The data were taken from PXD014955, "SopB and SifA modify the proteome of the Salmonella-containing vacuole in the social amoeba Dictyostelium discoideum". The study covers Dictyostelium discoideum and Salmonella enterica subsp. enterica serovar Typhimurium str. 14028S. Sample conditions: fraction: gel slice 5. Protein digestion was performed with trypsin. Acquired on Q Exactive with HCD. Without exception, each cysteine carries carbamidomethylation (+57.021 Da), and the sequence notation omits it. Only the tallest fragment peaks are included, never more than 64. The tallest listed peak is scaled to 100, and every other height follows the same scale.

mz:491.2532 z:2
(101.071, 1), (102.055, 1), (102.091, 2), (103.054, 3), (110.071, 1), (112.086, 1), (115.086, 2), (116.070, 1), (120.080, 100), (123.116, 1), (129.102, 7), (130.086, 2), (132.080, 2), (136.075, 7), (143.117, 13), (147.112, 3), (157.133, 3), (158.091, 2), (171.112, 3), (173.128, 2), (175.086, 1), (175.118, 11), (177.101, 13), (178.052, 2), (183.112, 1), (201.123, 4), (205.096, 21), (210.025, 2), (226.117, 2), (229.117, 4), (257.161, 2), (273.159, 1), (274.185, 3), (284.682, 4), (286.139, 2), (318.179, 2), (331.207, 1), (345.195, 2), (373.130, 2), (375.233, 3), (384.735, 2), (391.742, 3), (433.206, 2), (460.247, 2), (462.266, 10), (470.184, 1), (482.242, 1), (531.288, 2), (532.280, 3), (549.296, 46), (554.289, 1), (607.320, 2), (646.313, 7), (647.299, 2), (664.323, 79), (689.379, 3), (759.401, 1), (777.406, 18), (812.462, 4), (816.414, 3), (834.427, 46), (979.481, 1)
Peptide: FGIDSSTVR (prob. 0.99)
PTMs: none | Calculated mass: 980.4927 Da | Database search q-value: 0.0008
Annotation:
ion	m/z
immonium R-NH3	112.086
immonium F	120.080
int GI-CO	143.117
y1-NH3	158.091
int GI	171.112
int TV-CO	173.128
y1	175.118
a2	177.101
int TV-H2O	183.112
int TV	201.123
b2	205.096
int ID	229.117
y2-NH3	257.161
y2	274.185
int GID	286.139
b3	318.179
y3	375.233
b4	433.206
y4	462.266
precursor-H2O^2	482.242
y5-H2O	531.288
y5	549.296
y6-H2O	646.313
y6-NH3	647.299
y6	664.323
y7-H2O	759.401
y7	777.406
y8-H2O	816.414
y8	834.427